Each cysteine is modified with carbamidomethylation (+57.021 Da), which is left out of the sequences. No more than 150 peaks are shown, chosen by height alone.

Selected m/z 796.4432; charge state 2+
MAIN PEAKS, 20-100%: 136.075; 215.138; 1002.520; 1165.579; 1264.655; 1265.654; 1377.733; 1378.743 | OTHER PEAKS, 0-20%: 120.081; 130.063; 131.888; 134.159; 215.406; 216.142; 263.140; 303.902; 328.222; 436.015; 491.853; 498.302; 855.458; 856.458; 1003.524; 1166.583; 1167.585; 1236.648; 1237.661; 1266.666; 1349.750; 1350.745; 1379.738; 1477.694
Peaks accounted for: y2 = 215.138 | b11 M+1 = 1378.743 | b11 = 1377.733 | b10 = 1264.655 | b10 M+1 = 1265.654 | b9 = 1165.579 | Y immonium = 136.075 | b8 = 1002.520 | b7 = 855.458 | b11 M+2 = 1379.738 | a11 = 1349.750 | a11 M+1 = 1350.745 | b9 M+1 = 1166.583 | F immonium = 120.081 | b7 M+1 = 856.458 | b8 M+1 = 1003.524 | y3 = 328.222 | b10 M+2 = 1266.666 | y2 M+1 = 216.142 | b4 = 498.302 | b9 M+2 = 1167.585 | internal YV = 263.140
Peptide candidates: {"RLLDELDFYVLPV": "99%"}
PTMs: none; Error: +3.8 ppm; Share of listed intensity explained: 91%; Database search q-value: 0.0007; From protein: Carboxypeptidase B (Cpb1, B2RS76); Precursor neutral mass: 1590.872 Da; Residues the ladder does not order: R1-D4, E5-D7, P12-V13

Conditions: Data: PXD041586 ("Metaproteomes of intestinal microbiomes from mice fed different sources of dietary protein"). Digest: trypsin. Peptides were fragmented with HCD and the spectra were recorded on Q Exactive HF.